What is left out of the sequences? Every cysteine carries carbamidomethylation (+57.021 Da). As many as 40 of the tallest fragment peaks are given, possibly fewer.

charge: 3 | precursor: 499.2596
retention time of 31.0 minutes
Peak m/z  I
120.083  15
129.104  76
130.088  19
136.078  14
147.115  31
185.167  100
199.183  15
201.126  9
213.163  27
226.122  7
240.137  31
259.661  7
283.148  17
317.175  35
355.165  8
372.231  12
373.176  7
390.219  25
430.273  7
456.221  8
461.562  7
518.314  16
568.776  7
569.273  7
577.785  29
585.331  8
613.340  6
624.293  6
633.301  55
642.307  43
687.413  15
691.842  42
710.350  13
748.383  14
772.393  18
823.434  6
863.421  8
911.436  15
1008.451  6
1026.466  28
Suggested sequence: LVEKDYDDKGWK
ID confidence: 99%
Runners-up: nothing close
Elemental formula: C68H102N16O22; Mass error: +14.4 ppm; Backbone bonds with an ion: 9 of 11; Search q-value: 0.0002; Species: Carnobacterium maltaromaticum; Residues the ladder does not order: Y6-D7, G10-W11
Peak identities:
y1	147.12
y3	390.22
y4	518.31
y4^2	259.66
y5^2	317.18
y7	911.44
y7^2	456.22
y8	1026.47
y9^2	577.79
y10^2	642.31
y11^2	691.84
y11^3	461.56
b2	213.16
b5	585.33
b7	863.42
y1-18	129.10
y1-17	130.09
y8-18	1008.45
y9-18^2	568.78
y9-17^2	569.27
y10-18^2	633.30
a2	185.17
prec^2	748.38
EKD-18 internal	355.17
EKD internal	373.18
Imm-Y	136.08

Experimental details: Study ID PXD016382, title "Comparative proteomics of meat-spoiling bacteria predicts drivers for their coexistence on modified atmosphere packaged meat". Experimental condition: material: bacterial cells; medium: meat simulation medium; time: exponential growth phase. enzyme=trypsin. Data were collected with HCD fragmentation on Q Exactive HF-X.